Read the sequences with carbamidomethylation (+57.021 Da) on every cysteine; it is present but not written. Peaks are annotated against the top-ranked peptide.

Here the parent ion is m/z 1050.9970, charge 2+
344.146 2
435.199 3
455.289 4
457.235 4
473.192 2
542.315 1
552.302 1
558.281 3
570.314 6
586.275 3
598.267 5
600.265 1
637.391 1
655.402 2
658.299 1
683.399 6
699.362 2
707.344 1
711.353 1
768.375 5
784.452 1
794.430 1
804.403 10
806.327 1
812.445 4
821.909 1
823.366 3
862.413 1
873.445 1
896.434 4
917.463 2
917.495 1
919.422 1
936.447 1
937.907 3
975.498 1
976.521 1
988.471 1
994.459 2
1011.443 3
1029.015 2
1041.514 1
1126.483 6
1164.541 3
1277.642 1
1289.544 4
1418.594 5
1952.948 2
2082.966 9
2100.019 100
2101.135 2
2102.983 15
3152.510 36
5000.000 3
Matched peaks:
- 435.199: y3 +EMR
- 598.267: y4 +Y
- 711.353: y5 +L
- 768.375: y6 +G
- 896.434: y7 +Q
- 1011.443: y8 +D
- 1126.483: y9 +D
- 1289.544: y10 +Y
- 1418.594: y11 +E
- 937.907: y15^2
- 994.459: y16^2 +L
- 455.289: b4
- 570.314: b5 +D
- 683.399: b6 +I
- 812.445: b7 +E
- 975.498: b8 +Y
- 552.302: b5-H2O
- 794.430: b7-H2O
- 655.402: a6
- 784.452: a7
- 344.146: LDD internal
- 473.192: DDIE internal
What it could be: {"LLLDDIEYDDQGLYEMR": "99%"}
Precursor error: +3.5 ppm
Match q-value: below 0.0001
Order not fixed by the main ion series: L3-D4, E15-R17

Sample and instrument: Sample source (organism): Adineta vaga. Sample conditions: material: whole animal soluble protein extract. The sample was digested using trypsin. MS/MS acquired on timsTOF Pro.